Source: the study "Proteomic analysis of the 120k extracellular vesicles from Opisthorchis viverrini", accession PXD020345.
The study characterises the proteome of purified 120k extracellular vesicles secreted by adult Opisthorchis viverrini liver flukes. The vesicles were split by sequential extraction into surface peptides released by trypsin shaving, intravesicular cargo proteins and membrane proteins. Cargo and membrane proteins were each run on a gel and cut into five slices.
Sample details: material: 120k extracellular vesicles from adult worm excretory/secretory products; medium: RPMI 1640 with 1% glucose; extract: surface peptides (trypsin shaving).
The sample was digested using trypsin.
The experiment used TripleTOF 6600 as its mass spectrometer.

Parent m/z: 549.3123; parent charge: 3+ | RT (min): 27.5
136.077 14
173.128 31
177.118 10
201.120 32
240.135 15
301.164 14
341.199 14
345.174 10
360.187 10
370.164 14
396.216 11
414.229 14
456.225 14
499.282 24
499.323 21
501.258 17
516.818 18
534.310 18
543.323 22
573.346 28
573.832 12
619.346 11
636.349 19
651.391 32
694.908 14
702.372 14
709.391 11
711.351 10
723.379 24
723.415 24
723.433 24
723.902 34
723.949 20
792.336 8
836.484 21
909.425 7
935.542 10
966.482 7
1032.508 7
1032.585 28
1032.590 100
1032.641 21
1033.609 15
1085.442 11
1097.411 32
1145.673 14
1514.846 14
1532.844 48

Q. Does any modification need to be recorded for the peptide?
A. Negative.

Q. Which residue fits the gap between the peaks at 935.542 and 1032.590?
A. The distance between the peaks is 97.048, which fits the residue mass of proline (P), 97.053.

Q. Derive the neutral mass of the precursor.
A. 1644.915 Da [(m/z − 1.00728) × 3].

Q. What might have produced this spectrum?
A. LSGSGVIPVSLHPGAVR
Confidence in the match: near certain
Alternatives: none

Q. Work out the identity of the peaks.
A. 636.349 -> y6 | 836.484 -> y8 +SL | 935.542 -> y9 +V | 1032.590 -> y10 +P | 1145.673 -> y11 +I | 573.346 -> y11++ | 651.391 -> y13++ +GV | 694.908 -> y14++ +S | 723.415 -> y15++ +G | 1532.844 -> y16 +S | 201.120 -> b2 +LS | 345.174 -> b4 +GS | 501.258 -> b6 +GV | 1514.846 -> y16-H2O | 240.135 -> b3-H2O | 173.128 -> a2 | 543.323 -> prec-H2O+++

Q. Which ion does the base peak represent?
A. The annotation at m/z 1032.590 is y10, which stands for the last 10 residues (PVSLHPGAVR), charge 1+.

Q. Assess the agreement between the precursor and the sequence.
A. Calculated m/z: 549.3177; error: -9.8 ppm.